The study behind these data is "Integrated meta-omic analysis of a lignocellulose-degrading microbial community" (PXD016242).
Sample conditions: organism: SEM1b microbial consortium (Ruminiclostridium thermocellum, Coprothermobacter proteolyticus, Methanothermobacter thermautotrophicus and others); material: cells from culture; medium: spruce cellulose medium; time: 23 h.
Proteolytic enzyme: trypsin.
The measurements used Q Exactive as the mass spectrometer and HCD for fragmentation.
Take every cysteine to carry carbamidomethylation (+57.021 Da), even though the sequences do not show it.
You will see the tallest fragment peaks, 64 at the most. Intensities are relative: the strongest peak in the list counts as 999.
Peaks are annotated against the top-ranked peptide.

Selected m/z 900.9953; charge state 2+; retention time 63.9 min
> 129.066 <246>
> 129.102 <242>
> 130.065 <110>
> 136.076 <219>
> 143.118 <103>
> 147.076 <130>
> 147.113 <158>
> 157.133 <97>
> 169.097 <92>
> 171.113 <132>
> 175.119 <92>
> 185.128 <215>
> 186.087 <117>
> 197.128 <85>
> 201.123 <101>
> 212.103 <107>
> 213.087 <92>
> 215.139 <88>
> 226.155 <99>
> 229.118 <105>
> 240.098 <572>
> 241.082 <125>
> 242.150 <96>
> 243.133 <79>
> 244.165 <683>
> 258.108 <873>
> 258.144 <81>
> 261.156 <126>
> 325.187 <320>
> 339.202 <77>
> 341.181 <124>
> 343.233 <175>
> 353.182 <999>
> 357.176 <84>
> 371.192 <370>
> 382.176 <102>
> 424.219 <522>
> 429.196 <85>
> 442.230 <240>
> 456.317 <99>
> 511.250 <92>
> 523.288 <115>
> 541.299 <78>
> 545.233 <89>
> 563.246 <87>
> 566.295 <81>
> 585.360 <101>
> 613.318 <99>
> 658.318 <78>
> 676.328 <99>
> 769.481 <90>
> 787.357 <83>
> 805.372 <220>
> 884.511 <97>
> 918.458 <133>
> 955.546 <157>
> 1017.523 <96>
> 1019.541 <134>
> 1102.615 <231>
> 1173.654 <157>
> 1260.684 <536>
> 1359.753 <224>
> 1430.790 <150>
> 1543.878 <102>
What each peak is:
y1-H2O 129.102
AV-CO internal 143.118
y1 147.113
LA-CO internal 157.133
AV internal 171.113
LA internal 185.128
VP internal 197.128
LE-CO internal 215.139
y2-H2O 226.155
b2-H2O 240.098
b2-NH3 241.082
QL internal 242.150
LE internal 243.133
y2 244.165
b2 258.108
AVS internal 258.144
y3 343.233
b3-H2O 353.182
b3 371.192
b4-H2O 424.219
DALE internal 429.196
b4 442.230
y4 456.317
b5-H2O 523.288
b5 541.299
y5 585.360
y7 769.481
y8 884.511
y9 955.546
y10 1102.615
y11 1173.654
y12 1260.684
y13 1359.753
y14 1430.790
y15 1543.878
Rank 1: EQLAVSAFADALEIVPK
Certainty: secure
Elemental formula: C82H133N19O26
Mass error: +5.1 ppm
Explained intensity: 70%
Bonds covered: 14 of 16
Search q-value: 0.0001
Protein match: Thermosome subunit alpha (thsA, O26320)
Residues: 426-442
Protein's organism: Methanothermobacter thermautotrophicus
Order not shown by the fragments: E1-Q2, A11-L12